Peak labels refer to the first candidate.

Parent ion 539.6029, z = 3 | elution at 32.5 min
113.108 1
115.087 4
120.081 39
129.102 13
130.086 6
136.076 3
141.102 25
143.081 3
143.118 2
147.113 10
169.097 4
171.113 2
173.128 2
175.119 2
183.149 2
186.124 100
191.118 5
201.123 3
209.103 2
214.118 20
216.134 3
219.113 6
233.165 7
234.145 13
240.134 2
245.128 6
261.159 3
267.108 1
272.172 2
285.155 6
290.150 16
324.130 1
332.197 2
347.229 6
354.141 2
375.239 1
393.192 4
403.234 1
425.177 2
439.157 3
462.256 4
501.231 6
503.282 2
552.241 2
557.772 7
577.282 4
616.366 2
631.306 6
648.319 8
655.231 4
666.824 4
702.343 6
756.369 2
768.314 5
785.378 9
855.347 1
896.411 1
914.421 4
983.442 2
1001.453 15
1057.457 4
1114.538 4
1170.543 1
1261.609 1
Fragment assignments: 115.087 [int AA-CO], 120.081 [imm F], 129.102 [y1-H2O], 130.086 [y1-NH3], 143.081 [int AA], 143.118 [int VA-CO], 147.113 [y1], 171.113 [int VA], 173.128 [int LS-CO], 186.124 [a2], 191.118 [int AF-CO], 201.123 [int LS], 209.103 [int HA], 214.118 [b2], 216.134 [y2-H2O], 219.113 [int AF], 233.165 [int FL-CO], 234.145 [y2], 261.159 [int FL], 267.108 [int EH], 285.155 [b3], 290.150 [int AAF], 324.130 [int HAD], 332.197 [int AFL], 347.229 [y3], 354.141 [int SEH], 393.192 [y7 2+], 403.234 [int AAFL], 425.177 [int SEHA], 439.157 [int HADD], 462.256 [y4], 501.231 [y9 2+], 557.772 [y10 2+], 577.282 [y5], 631.306 [y11 2+], 648.319 [y6], 666.824 [y12 2+], 702.343 [y13 2+], 785.378 [y7], 896.411 [y8-H2O], 914.421 [y8], 983.442 [y9-H2O], 1001.453 [y9], 1114.538 [y10], 1261.609 [y11]
Proposed peptides:
* (+57.02)-GVAAFLSEHADDLSK	65%
Measured neutral mass: 1615.787 Da

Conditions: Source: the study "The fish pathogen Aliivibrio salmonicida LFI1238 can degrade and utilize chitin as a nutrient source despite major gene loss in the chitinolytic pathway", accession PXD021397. Sample origin: Aliivibrio salmonicida LFI1238. Sample details: strain: LFI1238; medium: minimal medium with 1% beta-chitin as sole carbon source; time: mid-exponential phase. The enzyme used for digestion was trypsin. The mass spectrometer used was Q Exactive, with HCD as the fragmentation method.